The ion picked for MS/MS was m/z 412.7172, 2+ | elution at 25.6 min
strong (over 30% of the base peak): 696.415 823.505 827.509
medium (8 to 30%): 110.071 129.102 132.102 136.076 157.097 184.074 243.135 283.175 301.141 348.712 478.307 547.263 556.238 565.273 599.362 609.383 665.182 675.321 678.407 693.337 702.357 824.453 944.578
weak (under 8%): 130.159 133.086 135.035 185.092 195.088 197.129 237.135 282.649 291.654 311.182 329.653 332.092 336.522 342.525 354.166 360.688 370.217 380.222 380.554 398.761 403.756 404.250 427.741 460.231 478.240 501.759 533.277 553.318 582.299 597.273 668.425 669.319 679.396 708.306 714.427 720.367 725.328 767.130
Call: SPVHGSQL
Conf.: weak, 60%
Lower-ranked matches: ARYSSQL, very weak, 35%
Peak assignments, taking the likeliest candidate:
  110.071 immonium H
  132.102 y(1)
  157.097 a(2)
  185.092 b(2)
  243.135 y(2)-NH3
  360.688 y(7)-NH3(2+)
  460.231 b(5)-H2O
  478.240 b(5)
  547.263 b(6)-H2O
  565.273 b(6)
  675.321 b(7)-H2O
  693.337 b(7)
  720.367 y(7)-NH3

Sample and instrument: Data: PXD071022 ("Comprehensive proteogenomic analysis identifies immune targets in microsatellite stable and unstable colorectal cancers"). Sample origin: Homo sapiens. Experimental condition: material: primary tumor tissue (colon); clinical group: colorectal adenocarcinoma; extract: HLA class I peptides (W6/32 immunoprecipitation). Was there a digestion step? No, the peptides were measured without protease treatment. The peptides were measured on Orbitrap Ascend.